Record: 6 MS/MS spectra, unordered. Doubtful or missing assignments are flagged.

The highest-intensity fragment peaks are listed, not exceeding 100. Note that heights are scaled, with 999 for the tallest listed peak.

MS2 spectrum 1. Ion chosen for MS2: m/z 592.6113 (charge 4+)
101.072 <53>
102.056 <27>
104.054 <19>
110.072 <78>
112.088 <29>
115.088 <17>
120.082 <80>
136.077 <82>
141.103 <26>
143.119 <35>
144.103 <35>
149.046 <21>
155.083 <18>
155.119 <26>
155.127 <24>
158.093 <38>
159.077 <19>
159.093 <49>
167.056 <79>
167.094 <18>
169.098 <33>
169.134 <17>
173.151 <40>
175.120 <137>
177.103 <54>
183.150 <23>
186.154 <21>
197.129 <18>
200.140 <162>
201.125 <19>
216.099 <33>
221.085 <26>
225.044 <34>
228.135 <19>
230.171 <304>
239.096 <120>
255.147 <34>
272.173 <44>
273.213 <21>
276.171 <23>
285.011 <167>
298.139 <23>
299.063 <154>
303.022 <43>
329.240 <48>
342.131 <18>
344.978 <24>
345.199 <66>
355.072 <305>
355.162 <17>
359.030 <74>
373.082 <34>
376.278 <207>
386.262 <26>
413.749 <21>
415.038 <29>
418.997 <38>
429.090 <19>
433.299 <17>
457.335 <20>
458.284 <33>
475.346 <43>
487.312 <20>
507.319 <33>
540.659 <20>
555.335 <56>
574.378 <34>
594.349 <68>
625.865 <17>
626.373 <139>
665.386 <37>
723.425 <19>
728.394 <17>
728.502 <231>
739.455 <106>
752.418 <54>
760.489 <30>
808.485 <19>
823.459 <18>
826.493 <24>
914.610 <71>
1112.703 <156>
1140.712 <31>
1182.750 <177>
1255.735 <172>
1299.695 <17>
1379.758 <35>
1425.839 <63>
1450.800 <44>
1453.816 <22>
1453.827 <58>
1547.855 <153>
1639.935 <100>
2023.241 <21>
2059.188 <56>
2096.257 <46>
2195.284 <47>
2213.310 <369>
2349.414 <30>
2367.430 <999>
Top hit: (+229.16)-DIVK(+229.16)PEDLGVDVK(+229.16)PR
Confidence in the match: 99%
Share of listed intensity explained: 38%
Backbone bonds with an ion: 9 of 14
Organism: Cupriavidus necator
Fragment matches: 102.056 = Imm-E, 112.088 = Imm-R-17, 158.093 = y1-17, 175.120 = y1, 230.171 = intact tag, 255.147 = y2-17, 272.173 = y2, 345.199 = b1, 458.284 = b2, 728.502 = y4, 914.610 = b4, 1112.703 = y8, 1140.712 = b6, 1255.735 = b7, 1425.839 = b9, 1453.816 = y11, 1639.935 = b11, 2023.241 = y14, 2096.257 = b13, 2367.430 = p

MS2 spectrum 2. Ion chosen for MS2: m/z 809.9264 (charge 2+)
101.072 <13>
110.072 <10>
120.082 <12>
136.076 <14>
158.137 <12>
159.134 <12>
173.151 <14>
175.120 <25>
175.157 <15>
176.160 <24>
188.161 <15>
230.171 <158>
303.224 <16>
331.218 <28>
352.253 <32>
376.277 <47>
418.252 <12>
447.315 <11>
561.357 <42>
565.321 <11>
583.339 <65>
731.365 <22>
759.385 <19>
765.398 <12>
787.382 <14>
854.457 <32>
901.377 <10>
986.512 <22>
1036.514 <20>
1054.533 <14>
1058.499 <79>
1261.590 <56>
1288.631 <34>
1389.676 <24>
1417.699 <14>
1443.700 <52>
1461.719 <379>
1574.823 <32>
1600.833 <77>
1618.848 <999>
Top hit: (+229.16)-TSFAEGVDNAK(+229.16) with a sodium ion in place of a proton (+21.982 Da) (unlocalised)
Confidence in the match: 40%
Fragment matches: 120.082 = Imm-F, 230.171 = intact tag, 303.224 = a1, 331.218 = b1, 376.277 = y1, 418.252 = b2, 447.315 = y2, 561.357 = y3, 565.321 = b3, 765.398 = b5, 854.457 = y6, 1036.514 = y8-18, 1054.533 = y8, 1058.499 = b8, 1288.631 = y10, 1618.848 = p

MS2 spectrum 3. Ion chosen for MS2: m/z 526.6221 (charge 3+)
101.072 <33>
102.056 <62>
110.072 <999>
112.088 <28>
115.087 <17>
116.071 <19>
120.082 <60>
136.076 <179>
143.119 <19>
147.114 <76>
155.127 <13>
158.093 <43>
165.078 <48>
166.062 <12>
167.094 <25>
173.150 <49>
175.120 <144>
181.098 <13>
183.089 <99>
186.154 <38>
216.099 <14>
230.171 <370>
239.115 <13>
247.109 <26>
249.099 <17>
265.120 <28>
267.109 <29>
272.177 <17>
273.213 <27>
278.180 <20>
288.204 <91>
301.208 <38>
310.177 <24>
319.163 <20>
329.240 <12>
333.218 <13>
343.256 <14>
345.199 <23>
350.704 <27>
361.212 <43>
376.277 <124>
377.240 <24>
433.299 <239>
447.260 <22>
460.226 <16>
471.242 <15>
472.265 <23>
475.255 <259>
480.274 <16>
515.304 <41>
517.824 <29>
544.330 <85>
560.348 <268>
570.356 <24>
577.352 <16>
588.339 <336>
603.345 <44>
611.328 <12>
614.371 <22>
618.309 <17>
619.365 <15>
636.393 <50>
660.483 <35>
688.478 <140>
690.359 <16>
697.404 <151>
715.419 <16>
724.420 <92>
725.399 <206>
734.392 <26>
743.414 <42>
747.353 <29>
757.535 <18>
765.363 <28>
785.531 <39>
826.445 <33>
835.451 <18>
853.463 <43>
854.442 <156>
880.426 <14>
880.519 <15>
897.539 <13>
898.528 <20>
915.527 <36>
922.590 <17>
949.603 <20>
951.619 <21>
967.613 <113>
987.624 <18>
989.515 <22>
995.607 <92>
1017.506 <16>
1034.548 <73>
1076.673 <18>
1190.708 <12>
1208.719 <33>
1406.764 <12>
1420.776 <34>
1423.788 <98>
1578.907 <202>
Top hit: (+229.16)-MNIHEYQGK(+229.16)
Confidence in the match: 99%
Share of listed intensity explained: 59%
Backbone bonds with an ion: 8 of 8
Organism: Cupriavidus necator
Fragment matches: 101.072 = Imm-Q, 102.056 = Imm-E, 110.072 = Imm-H, 136.076 = Imm-Y, 230.171 = intact tag, 239.115 = HE-28 internal, 249.099 = HE-18 internal, 267.109 = HE internal, 333.218 = a1, 361.212 = b1, 376.277 = y1, 433.299 = y2, 447.260 = a2, 475.255 = b2, 544.330 = y3-17, 560.348 = a3, 588.339 = b3, 697.404 = a4, 724.420 = y4, 725.399 = b4, 826.445 = a5, 835.451 = y5-18, 853.463 = y5, 854.442 = b5, 989.515 = a6, 1017.506 = b6

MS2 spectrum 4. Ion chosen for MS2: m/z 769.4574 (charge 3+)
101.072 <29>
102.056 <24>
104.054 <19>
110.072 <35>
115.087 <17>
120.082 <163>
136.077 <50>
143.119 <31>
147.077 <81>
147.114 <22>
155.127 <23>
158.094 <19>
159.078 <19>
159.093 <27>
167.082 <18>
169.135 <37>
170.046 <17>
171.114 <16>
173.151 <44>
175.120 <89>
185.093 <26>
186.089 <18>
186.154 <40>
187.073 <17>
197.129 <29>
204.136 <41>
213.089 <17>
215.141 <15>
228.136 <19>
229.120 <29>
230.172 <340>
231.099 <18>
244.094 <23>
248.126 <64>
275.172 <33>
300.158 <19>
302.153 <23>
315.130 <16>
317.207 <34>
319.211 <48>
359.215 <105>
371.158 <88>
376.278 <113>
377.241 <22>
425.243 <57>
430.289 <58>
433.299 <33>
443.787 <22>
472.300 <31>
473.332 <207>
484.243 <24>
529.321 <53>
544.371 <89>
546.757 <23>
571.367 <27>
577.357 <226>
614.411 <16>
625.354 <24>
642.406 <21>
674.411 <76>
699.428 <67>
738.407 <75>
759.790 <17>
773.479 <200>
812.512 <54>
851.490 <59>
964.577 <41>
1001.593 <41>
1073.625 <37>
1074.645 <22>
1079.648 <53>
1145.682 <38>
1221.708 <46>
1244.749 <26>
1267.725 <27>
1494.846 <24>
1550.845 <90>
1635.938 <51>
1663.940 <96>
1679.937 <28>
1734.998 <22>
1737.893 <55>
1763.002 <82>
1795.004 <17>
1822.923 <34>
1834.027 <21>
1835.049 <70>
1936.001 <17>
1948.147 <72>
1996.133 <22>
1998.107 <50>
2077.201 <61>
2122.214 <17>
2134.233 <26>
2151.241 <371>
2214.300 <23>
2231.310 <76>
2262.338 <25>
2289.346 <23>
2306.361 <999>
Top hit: no confident match

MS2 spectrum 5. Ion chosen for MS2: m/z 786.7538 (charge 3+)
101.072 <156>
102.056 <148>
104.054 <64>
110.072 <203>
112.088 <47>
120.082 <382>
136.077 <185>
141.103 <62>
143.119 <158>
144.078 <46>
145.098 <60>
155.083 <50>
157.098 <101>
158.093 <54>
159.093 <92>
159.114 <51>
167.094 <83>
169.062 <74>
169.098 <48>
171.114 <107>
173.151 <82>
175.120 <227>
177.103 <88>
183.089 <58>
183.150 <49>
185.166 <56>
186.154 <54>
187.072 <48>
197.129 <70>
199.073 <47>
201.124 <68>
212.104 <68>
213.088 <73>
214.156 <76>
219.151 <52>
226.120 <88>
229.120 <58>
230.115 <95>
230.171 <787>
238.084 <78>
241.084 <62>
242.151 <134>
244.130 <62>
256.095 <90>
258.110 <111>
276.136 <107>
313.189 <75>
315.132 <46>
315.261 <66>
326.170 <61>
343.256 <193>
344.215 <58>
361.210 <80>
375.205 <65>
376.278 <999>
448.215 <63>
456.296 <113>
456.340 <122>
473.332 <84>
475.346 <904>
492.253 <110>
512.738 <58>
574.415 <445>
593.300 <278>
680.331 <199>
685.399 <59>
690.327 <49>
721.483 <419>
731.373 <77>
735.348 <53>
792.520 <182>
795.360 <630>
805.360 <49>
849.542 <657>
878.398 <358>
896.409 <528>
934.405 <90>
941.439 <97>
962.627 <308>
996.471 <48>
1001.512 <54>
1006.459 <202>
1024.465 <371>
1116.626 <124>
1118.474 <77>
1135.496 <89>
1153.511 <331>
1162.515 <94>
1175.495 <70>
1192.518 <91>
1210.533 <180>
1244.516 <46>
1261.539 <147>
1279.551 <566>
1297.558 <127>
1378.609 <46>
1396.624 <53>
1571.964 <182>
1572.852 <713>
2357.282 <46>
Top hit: (+229.16)-MMTSDTQQ(+0.98)GSVIGAFVVK(+229.16)
Confidence in the match: 99%
Share of listed intensity explained: 66%
Backbone bonds with an ion: 17 of 17
Organism: Cupriavidus necator
Fragment matches: 101.072 = Imm-Q, 104.054 = Imm-M, 120.082 = Imm-F, 143.119 = IG-28 internal, 171.114 = IG internal, 187.072 = Q(+0.98)G internal, 212.104 = TQ-18 internal, 226.120 = GSV-18 internal, 230.115 = TQ internal, 230.171 = intact tag, 242.151 = IGA internal, 244.130 = GSV internal, 258.110 = QQ(+0.98) internal, 276.136 = GAF internal, 315.132 = QQ(+0.98)G internal, 361.210 = b1, 375.205 = GAFV internal, 376.278 = y1, 475.346 = y2, 492.253 = b2, 574.415 = y3, 593.300 = b3, 680.331 = b4, 721.483 = y4, 792.520 = y5, 795.360 = b5, 849.542 = y6, 878.398 = b6-18, 896.409 = b6, 962.627 = y7, 996.471 = a7, 1006.459 = b7-18, 1024.465 = b7, 1135.496 = b8-18, 1153.511 = b8, 1192.518 = b9-18, 1210.533 = b9, 1279.551 = b10-18, 1297.558 = b10, 1378.609 = b11-18, 1396.624 = b11

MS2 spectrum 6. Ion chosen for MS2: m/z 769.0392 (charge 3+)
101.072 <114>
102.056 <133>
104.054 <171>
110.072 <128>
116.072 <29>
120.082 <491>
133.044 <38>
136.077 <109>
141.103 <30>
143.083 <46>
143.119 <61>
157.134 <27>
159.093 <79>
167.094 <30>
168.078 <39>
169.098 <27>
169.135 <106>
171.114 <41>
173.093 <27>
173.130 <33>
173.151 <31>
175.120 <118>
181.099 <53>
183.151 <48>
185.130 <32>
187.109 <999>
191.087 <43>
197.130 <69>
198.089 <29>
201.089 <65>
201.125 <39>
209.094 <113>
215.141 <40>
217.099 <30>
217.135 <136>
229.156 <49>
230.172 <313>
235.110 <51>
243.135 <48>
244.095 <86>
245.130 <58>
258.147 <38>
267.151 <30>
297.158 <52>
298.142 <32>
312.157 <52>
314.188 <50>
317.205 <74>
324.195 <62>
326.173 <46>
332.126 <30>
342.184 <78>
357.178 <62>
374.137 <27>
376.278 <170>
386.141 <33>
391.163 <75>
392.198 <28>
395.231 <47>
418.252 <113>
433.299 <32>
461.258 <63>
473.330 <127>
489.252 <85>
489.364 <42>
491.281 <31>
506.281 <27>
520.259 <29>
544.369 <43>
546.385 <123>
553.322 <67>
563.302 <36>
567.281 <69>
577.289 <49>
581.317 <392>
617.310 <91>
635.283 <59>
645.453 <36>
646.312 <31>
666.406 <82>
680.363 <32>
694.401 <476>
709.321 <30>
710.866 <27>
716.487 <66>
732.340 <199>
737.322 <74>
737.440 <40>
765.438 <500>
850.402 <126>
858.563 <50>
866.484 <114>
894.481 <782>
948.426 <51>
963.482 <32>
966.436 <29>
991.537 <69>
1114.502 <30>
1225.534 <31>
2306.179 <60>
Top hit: (+229.16)-STYIAEPPFFQDFSMQPA
Confidence in the match: 90%
Share of listed intensity explained: 66%
Backbone bonds with an ion: 8 of 17
Organism: Cupriavidus necator
Fragment matches: 101.072 = Imm-Q, 102.056 = Imm-E, 104.054 = Imm-M, 120.082 = Imm-F, 136.077 = Imm-Y, 157.134 = IA-28 internal, 169.098 = y2-18, 173.093 = AE-28 internal, 185.130 = IA internal, 187.109 = y2, 201.089 = AE internal, 217.099 = FS-18 internal, 217.135 = PF-28 internal, 230.172 = intact tag, 235.110 = FS internal, 244.095 = QD internal, 245.130 = PF internal, 297.158 = y3-18, 298.142 = y3-17, 317.205 = b1, 342.184 = PPF internal, 391.163 = FQD internal, 392.198 = PFF internal, 418.252 = b2, 489.252 = PPFF internal, 520.259 = PFFQ internal, 553.322 = a3, 563.302 = b3-18, 581.317 = b3, 617.310 = PPFFQ internal, 635.283 = PFFQD internal, 666.406 = a4, 694.401 = b4, 732.340 = PPFFQD internal, 737.440 = a5, 765.438 = b5, 866.484 = a6, 894.481 = b6, 991.537 = b7

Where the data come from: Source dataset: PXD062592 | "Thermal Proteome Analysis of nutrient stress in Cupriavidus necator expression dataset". Species: Cupriavidus necator H16. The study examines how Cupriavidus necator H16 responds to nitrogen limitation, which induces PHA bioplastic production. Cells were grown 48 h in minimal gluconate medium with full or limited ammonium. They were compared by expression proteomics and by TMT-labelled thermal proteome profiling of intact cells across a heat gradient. Proteolytic enzyme: trypsin. Spectrometer: Q Exactive. These are deconvoluted peaks, so an ion of higher charge, the precursor included, can appear at its 1+ m/z.